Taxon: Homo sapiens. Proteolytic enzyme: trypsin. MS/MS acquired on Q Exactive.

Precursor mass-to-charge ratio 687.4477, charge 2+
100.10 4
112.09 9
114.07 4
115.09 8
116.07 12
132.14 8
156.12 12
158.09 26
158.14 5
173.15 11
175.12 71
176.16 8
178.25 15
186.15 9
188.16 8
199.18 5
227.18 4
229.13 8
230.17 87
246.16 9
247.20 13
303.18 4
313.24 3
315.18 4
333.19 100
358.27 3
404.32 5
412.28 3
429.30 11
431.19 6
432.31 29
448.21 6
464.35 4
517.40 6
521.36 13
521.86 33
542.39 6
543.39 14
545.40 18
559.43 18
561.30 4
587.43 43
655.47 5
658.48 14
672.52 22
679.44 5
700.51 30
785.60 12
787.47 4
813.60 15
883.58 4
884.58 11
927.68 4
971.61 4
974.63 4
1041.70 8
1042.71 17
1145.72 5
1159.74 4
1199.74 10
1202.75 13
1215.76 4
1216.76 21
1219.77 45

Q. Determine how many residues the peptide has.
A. Residue count: 8.

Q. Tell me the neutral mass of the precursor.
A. M = (m/z − 1.00728) × 2 = 1372.881 Da.

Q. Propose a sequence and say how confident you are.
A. [+229.1629]-K[+229.1629]LILDSAR (0.99)

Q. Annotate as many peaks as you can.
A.
- 333.19: y3
- 230.17: intact tag
- 175.12: y1
- 587.43: b1
- 700.51: b2
- 158.09: y1-NH3
- 672.52: a2
- 559.43: a1
- 813.60: b3
- 521.36: b5++
- 785.60: a3
- 112.09: R-NH3 immonium
- 246.16: y2
- 229.13: y2-NH3
- 1041.70: b5
- 448.21: y4
- 431.19: y4-NH3
- 199.18: internal LI-CO
- 787.47: y7
- 561.30: y5
- 315.18: y3-H2O
- 227.18: internal LI